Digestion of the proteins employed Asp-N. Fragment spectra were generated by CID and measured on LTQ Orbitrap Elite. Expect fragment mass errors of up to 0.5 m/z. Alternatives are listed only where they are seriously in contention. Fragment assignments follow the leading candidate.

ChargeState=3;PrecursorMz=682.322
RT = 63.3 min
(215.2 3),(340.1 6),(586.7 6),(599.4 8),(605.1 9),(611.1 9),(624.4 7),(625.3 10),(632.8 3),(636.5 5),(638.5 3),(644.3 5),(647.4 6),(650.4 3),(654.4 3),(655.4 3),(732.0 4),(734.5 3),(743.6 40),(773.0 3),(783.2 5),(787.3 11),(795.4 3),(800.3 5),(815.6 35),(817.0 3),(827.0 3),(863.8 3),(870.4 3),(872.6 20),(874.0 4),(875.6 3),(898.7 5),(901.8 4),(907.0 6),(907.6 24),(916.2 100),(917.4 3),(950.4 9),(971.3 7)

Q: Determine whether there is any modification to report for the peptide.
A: No.

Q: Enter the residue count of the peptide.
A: 19 residues.

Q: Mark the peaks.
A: y3 +PSH = 340.1, y13++ = 743.6, y15++ +GS = 815.6, y16++ +N = 872.6, y17++ +S = 916.2, y17+++ = 611.1, b2 +DV = 215.2, y17-H2O+++ = 605.1, y14++ or b15-H2O++ = 787.3

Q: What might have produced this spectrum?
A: DVSNGSPSIITNKNYDPSH 99%

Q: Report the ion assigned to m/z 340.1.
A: The peak at m/z 340.1 is y3: the last 3 residues (PSH), charge 1+.

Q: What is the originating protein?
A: 3-isopropylmalate dehydratase (leu2, O14289), residues 481 to 499.